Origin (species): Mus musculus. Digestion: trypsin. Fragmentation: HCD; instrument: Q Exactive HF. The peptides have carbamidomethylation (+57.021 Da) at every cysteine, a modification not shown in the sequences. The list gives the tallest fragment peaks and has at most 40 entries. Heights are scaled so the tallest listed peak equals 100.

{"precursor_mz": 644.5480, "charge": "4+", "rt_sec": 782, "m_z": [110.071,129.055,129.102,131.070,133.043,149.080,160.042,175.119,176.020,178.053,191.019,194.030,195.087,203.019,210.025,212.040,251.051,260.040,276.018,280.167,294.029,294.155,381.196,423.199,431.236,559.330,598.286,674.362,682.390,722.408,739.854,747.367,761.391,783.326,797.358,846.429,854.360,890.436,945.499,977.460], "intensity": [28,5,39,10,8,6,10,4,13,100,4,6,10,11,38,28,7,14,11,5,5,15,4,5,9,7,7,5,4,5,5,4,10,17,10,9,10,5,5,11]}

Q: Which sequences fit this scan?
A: HGVEGSTDAKDDLCLSESDKANAR - very high, 99%

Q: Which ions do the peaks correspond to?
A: 110.071 [H immonium] | 133.043 [C(cam) immonium] | 175.119 [y1] | 195.087 [b2] | 280.167 [y5 2+] | 294.155 [b3] | 381.196 [y7 2+] | 423.199 [b4] | 431.236 [y4] | 559.330 [y5] | 598.286 [y16 3+] | 674.362 [y6] | 739.854 [y13 2+] | 761.391 [y7] | 783.326 [b8] | 797.358 [y14 2+] | 854.360 [b9] | 890.436 [y8] | 977.460 [y9]

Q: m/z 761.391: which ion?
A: mz=761.391; ion=y7; description=the last 7 residues (SDKANAR), charge 1+